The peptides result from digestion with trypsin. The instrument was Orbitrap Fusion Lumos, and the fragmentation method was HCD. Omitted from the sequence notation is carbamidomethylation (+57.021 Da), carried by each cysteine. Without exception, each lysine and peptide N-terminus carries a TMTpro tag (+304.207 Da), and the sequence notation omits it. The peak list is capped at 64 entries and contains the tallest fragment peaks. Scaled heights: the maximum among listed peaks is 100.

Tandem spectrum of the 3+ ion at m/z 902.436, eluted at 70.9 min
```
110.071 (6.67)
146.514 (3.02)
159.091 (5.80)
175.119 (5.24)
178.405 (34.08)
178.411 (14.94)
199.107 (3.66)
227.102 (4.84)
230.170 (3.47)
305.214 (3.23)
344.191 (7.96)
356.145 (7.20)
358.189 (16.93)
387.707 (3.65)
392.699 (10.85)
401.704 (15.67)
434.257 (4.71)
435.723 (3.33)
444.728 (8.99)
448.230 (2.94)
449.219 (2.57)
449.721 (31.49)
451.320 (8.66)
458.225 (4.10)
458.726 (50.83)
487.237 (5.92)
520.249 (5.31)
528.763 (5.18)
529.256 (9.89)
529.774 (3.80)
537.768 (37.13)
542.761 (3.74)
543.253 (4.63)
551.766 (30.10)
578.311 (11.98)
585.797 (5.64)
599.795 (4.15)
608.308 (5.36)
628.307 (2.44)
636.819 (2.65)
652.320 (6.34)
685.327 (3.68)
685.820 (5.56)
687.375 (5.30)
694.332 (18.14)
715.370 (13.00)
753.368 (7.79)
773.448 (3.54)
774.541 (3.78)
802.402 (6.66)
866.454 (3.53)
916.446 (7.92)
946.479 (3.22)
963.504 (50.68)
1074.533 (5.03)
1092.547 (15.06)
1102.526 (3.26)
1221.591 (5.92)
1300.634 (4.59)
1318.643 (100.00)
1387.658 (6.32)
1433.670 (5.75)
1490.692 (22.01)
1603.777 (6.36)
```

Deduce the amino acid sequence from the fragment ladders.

The neutral mass is 2704.286 Da for the 3+ precursor at m/z 902.436.

y series, C-terminal residue first, counted from water plus a proton (19.018):
y1 175.119: +156.101 = R
y3 448.230: +273.111 = perhaps C(+57.02) + L/I, or S + W (order unknown)
y5 652.320: +204.090 = perhaps F + G (order unknown)
y6 753.368: +101.048 = T
y7 866.454: +113.086 = L/I
y8 963.504: +97.050 = P
y9 1092.547: +129.043 = E
y10 1221.591: +129.044 = E
y11 1318.643: +97.052 = P
y12 1433.670: +115.027 = D
y13 1490.692: +57.022 = G
y14 1603.777: +113.085 = L/I
Last y ion to MH+: 1101.52 = a stretch of undetermined residues

The b-ion series, read from the N-terminus, with a start of 1.007 (one proton):
b1 434.257: +433.250 = E with the terminal +304.21
b3 578.311: +144.054 = perhaps G + S (order unknown)
b4 715.370: +137.059 = H
b5 802.402: +87.032 = S
b6 916.446: +114.044 = N
b7 1102.526: +186.080 = W
b 1387.658: +285.132 = perhaps E + R, or V + W (order unknown)

So far the sequence reads E(144.054 Da)HSNWLGDPEEPLT(204.090 Da)(273.111 Da)R, with masses in place of the unread parts. L stands for leucine or isoleucine, which have the same mass.

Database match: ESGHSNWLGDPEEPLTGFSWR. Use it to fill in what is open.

144.054 = SG (calculated 144.053)
204.090 = GF (calculated 204.090)
273.111 = SW (calculated 273.111)
The peptide's calculated mass is 2704.284 Da.

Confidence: 99%
Fragment ions: 175.119 y_1 | 448.230 y_3 | 652.320 y_5 | 753.368 y_6 | 866.454 y_7 | 963.504 y_8 | 1092.547 y_9 | 1221.591 y_10 | 1318.643 y_11 | 1433.670 y_12 | 1490.692 y_13 | 1603.777 y_14 | 434.257 b_1 | 578.311 b_3 | 715.370 b_4 | 358.189 b_4(2+) | 802.402 b_5 | 401.704 b_5(2+) | 916.446 b_6 | 458.726 b_6(2+) | 1102.526 b_7 | 551.766 b_7(2+) | 608.308 b_8(2+) | 636.819 b_9(2+) | 1387.658 b_10 | 694.332 b_10(2+) | 946.479 y_8-17 | 1074.533 y_9-18 | 537.768 y_9-18(2+) | 1300.634 y_11-18 | 392.699 b_5-18(2+) | 449.721 b_6-18(2+) | 542.761 b_7-18(2+) | 543.253 b_7-17(2+) | 599.795 b_8-17(2+) | 628.307 b_9-17(2+) | 685.327 b_10-18(2+) | 685.820 b_10-17(2+) | 687.375 a_4 | 199.107 internal PE-28 | 227.102 internal PE | 356.145 internal PEE | 110.071 Imm-H | 159.091 Imm-W | 305.214 intact tag